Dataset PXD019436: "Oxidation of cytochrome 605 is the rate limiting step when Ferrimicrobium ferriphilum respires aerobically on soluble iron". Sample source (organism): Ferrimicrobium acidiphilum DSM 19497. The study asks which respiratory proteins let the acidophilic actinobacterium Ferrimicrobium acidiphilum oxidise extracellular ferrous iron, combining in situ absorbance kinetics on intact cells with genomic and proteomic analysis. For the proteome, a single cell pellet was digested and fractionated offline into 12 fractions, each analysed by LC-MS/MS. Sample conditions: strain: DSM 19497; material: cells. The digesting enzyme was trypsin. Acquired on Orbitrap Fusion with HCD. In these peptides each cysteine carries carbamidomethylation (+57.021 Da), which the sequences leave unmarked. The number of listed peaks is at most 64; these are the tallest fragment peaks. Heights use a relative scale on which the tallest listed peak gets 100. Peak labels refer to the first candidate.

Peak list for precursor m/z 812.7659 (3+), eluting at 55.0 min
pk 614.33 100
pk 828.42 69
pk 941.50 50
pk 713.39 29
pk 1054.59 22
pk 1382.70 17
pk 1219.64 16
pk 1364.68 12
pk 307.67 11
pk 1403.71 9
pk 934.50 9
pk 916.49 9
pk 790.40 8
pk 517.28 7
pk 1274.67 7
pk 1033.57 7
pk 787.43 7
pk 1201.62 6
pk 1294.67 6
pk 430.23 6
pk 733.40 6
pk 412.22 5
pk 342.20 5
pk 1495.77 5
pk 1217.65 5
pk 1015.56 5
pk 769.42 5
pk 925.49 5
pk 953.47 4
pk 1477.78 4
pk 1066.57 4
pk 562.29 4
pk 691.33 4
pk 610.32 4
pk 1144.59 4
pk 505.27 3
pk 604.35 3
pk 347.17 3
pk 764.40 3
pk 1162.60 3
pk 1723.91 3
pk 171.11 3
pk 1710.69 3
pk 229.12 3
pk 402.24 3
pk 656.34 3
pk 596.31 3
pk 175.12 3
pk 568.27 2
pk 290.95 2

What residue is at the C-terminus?
The residue is arginine (R).

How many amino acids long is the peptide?
The peptide has 23 residues.

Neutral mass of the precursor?
It comes to 2435.276 Da, via (m/z − 1.00728) × 3.

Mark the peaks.
b2 at 171.11, y1 at 175.12, int. VE at 229.12, y6++ at 307.67, int. LLD at 342.20, y3 at 347.17, a5 at 402.24, b5-H2O at 412.22, b5 at 430.23, y5 at 517.28, y6-H2O at 596.31, int. PFLFV at 604.35, y6 at 614.33, b7-H2O at 656.34, y7 at 713.39, int. PFLFVE at 733.40, b8-H2O at 769.42, b8 at 787.43, y8 at 828.42, b9-H2O at 916.49, b9 at 934.50, y9 at 941.50, b10-H2O at 1015.56, b10 at 1033.57, y10 at 1054.59, b11-H2O at 1144.59, b11 at 1162.60, b12-H2O at 1201.62, y11 at 1217.65, b12 at 1219.64, y12 at 1274.67, b13-H2O at 1364.68, b13 at 1382.70, y13 at 1403.71, b14-H2O at 1477.78, b14 at 1495.77, b16 at 1723.91

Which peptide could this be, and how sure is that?
VATGTPFLFVEGYLLDVPGLGDR, confident